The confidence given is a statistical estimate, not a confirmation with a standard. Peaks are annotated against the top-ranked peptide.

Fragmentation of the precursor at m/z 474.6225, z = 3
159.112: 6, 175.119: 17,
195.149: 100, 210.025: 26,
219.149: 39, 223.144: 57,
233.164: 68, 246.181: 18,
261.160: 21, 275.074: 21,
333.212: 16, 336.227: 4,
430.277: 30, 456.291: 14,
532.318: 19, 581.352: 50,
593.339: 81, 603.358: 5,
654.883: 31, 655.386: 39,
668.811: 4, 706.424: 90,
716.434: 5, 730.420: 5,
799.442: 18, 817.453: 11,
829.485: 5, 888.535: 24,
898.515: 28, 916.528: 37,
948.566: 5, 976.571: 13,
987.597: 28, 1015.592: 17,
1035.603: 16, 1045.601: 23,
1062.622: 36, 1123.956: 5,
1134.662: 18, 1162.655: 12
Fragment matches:
246.181 y2
333.212 y3
593.339 y5
706.424 y6
1062.622 y9
581.352 y10++
654.883 y11++
261.160 b2
716.434 b6
1045.601 y9-NH3
233.164 a2
456.291 internal VSLR
655.386 y11++ isotope
Candidate: IFVSLRLPYSVK (prob. 99%)
Mods: none; Chemical formula: C69H112N16O16; Calculated mass: 1420.8442 Da; Explained intensity: 46%; Bonds covered: 7 of 11; Protein: Complement C4 (LOC106573398, A0ABM3EVL7); Location: 818-829; Species: Salmo salar; Order not fixed by the main ion series: S4-R6, P8-Y9, V11-K12

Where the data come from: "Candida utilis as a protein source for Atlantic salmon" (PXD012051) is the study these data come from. In terms of species, the sample is from Salmo salar. Peptides were generated by digestion with trypsin. Measured on Q Exactive.